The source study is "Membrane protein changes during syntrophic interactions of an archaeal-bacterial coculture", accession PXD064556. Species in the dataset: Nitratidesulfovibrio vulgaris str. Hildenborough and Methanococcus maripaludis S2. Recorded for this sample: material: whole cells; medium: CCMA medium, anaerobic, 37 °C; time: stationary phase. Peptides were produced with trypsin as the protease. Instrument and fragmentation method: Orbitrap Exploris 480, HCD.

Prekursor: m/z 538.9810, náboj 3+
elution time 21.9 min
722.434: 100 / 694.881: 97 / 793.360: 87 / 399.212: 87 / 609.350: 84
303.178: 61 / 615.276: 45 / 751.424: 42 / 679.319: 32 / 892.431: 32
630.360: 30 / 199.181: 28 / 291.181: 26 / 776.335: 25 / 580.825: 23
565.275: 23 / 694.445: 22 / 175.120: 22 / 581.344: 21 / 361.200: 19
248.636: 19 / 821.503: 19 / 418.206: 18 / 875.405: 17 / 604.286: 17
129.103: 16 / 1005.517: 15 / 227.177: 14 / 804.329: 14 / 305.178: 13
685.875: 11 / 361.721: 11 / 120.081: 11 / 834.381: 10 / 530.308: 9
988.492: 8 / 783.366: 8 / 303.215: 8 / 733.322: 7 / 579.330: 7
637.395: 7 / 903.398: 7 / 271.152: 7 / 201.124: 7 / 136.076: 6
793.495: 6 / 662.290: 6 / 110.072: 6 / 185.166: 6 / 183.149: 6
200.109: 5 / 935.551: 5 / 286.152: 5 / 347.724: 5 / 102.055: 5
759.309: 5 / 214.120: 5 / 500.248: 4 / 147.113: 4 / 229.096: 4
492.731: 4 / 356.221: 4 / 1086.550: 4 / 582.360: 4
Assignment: ILEVTGLVSDREKR
P(correct): 0.99
PTMs: none; Theoretical neutral mass: 1613.9101 Da; Source protein: Elongation factor 4 (lepA, Q72E76); Location: 27-40; Precursor neutral mass: 1613.921 Da; Stretches of unproven order: T5-E12
Ion assignments: 102.055 imm E, 175.120 y1, 199.181 a2, 227.177 b2, 303.215 y2, 356.221 b3, 580.825 y10 2+, 630.360 y11 2+, 685.875 y12-H2O 2+, 694.881 y12 2+, 751.424 y13 2+
Probably co-isolated: NRQPLLVNNFDQR/3 at m/z 538.62, with 271.152 b2, 303.178 y2, 399.212 b3, 418.206 y3, 565.275 y4, 609.350 b5, 679.319 y5, 722.434 b6, 793.360 y6, 821.503 b7, 892.431 y7, 935.551 b8, 1005.517 y8